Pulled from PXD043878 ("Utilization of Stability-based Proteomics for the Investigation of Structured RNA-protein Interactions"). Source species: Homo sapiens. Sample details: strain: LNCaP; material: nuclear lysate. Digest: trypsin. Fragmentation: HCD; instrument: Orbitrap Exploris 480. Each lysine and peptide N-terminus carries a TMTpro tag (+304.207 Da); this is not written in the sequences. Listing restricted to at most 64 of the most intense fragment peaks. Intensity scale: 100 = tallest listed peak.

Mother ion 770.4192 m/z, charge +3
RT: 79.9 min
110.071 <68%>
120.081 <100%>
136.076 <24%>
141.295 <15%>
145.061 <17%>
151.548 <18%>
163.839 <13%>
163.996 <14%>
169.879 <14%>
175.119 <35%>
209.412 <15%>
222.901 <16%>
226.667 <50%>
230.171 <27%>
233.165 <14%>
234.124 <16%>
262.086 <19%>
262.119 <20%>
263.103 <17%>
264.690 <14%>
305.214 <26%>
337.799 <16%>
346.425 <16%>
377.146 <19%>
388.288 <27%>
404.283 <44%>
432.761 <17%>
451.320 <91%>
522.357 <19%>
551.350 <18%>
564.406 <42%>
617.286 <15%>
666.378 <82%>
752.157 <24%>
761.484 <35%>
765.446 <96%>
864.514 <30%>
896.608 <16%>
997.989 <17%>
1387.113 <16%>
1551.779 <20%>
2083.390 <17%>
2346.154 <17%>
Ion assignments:
* 451.320 = y1
* 564.406 = y2
* 404.283 = b1
* 551.350 = b2
* 666.378 = b3
* 765.446 = b4
* 864.514 = b5
* 234.124 = int(NF-CO)
* 262.119 = int(NF)
* 263.103 = int(FD)
* 377.146 = int(NFD)
* 120.081 = immonium F
* 305.214 = tag ion
Best hit: VFDVVNFDM[+15.9949]INMLK (50%); VFDVVNFDMINM[+15.9949]LK (50%)
Protein: Peptidylprolyl isomerase domain and WD repeat-containing protein 1 (PPWD1, Q96BP3) | Residues: 159-172 | Species: Homo sapiens